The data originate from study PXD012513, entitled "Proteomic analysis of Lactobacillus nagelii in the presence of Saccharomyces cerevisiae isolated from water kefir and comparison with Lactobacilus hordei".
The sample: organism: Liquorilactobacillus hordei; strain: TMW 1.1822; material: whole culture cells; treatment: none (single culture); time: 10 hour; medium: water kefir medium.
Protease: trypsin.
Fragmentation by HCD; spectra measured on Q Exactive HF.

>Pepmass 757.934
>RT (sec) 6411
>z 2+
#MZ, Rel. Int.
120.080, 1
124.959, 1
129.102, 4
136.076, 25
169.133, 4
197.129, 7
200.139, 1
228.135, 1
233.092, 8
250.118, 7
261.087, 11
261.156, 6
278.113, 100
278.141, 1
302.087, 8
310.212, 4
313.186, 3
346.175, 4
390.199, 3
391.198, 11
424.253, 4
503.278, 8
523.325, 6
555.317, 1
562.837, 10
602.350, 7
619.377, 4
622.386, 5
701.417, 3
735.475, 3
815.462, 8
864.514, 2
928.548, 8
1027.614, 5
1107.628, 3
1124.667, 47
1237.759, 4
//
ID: YNLPVINVVLENK 99%
Calculated mass: 1513.8504 Da; Backbone bonds with an ion: 10 of 12; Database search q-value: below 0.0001; From protein: Pyruvate oxidase (BSQ49_08970, A0A3S6QQI6); Position in protein: 452-464; Order not fixed by the main ion series: Y1-N2, N12-K13
What each peak is: [(129.102, "y1-18"), (136.076, "Y immonium"), (169.133, "internal PV-28"), (197.129, "internal PV"), (200.139, "internal NL-28"), (228.135, "internal NL"), (250.118, "a2"), (261.087, "b2-17"), (261.156, "y2"), (278.113, "b2"), (310.212, "internal LPV"), (313.186, "internal NVV"), (390.199, "y3"), (391.198, "b3"), (424.253, "internal NLPV"), (503.278, "y4"), (523.325, "internal PVINV"), (562.837, "y10^2"), (602.350, "y5"), (619.377, "y11^2"), (701.417, "y6"), (815.462, "y7"), (928.548, "y8"), (1027.614, "y9"), (1124.667, "y10"), (1237.759, "y11")]